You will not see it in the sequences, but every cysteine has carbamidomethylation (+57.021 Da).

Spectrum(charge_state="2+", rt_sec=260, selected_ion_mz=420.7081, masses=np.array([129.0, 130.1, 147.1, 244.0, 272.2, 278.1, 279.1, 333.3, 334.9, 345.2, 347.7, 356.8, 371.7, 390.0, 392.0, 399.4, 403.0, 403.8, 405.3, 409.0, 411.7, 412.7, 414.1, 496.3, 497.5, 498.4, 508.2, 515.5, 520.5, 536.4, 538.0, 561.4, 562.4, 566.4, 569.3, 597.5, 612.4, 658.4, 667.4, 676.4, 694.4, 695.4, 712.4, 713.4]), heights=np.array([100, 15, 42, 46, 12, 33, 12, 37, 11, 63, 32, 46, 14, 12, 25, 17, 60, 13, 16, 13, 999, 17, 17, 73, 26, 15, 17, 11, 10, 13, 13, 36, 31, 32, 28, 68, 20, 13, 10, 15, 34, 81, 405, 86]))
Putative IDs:
- GADTYSVK [99%]
Molecular formula: C36H57N9O14 | Precursor mass error: -1.0 ppm | Intensity explained: 77% | Backbone bonds with an ion: 5 of 7 | Observed mass: 839.402 Da | Order taken from the database: G1-A2, S6-V7
Ions assigned: 129.0 is b2, 147.1 is y1, 244.0 is b3, 333.3 is y3, 345.2 is b4, 356.8 is y6²⁺, 411.7 is precursor-H2O²⁺, 496.3 is y4, 497.5 is y4 13C, 597.5 is y5, 695.4 is y6-NH3, 712.4 is y6, 713.4 is y6 13C

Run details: Sampled organism(s): Trypanosoma brucei brucei TREU927. Experimental condition: strain: TREU927; material: affinity-purified mitoribosomal small subunit assembly intermediate. Proteins were cut into peptides with trypsin. Measurements were performed with LTQ Orbitrap Elite as the instrument. Fragment m/z values are accurate only to about 0.5.